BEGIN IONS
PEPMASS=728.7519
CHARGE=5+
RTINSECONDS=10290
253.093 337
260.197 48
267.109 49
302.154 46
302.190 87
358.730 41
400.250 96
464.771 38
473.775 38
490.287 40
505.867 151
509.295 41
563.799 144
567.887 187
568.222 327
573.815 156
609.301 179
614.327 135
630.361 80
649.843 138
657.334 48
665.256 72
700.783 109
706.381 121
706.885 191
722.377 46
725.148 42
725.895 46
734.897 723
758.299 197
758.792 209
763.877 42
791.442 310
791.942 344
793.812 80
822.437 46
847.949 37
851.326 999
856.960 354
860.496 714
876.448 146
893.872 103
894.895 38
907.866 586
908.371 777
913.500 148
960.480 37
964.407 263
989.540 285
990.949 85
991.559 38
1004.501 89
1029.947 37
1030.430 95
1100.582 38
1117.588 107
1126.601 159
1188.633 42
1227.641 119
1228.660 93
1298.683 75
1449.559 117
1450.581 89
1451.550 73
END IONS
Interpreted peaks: y(7) (860.50) | y(8) (989.54) | y(9) (1126.60) | y(9) 2+ (563.80) | y(10) (1227.64) | y(10) 2+ (614.33) | y(11) (1298.68) | y(11) 2+ (649.84) | y(12) 2+ (706.38) | y(13) 2+ (734.90) | y(14) 2+ (791.44) | y(15) 2+ (856.96) | y(16) 2+ (913.50) | b(2) (253.09) | b(11) 2+ (665.26) | b(12) 2+ (700.78) | b(13) 2+ (758.30) | b(13) 3+ (505.87) | b(14) 2+ (793.81) | b(15) 2+ (851.33) | b(15) 3+ (567.89) | b(16) 2+ (907.87) | b(17) 2+ (964.41) | y(13)-H2O 2+ (725.90) | y(15)-H2O 2+ (847.95) | parent-H2O 5+ (725.15) | HE internal (267.11) | MLG internal (302.15) | b(15) 3+ iso1 (568.22) | y(12) 2+ iso1 (706.89) | y(14) 2+ iso1 (791.94) | b(16) 2+ iso1 (908.37)
Candidate peptides:
1. HDPNTHHC[Carbamidomethyl]LC[Carbamidomethyl]GADADLIMLGLATHEPNFTIIR: firm, 99%
Mods: carbamidomethylation on C8 and carbamidomethylation on C10
Precursor error: +1.4 ppm
Organism: Homo sapiens
Precursor neutral mass: 3638.723 Da
Residues whose order the peaks leave open: H1-D2, P3-G11, P26-R32

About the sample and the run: Source species: Homo sapiens. Conditions of this sample: strain: LoVo. The fragments were produced by HCD.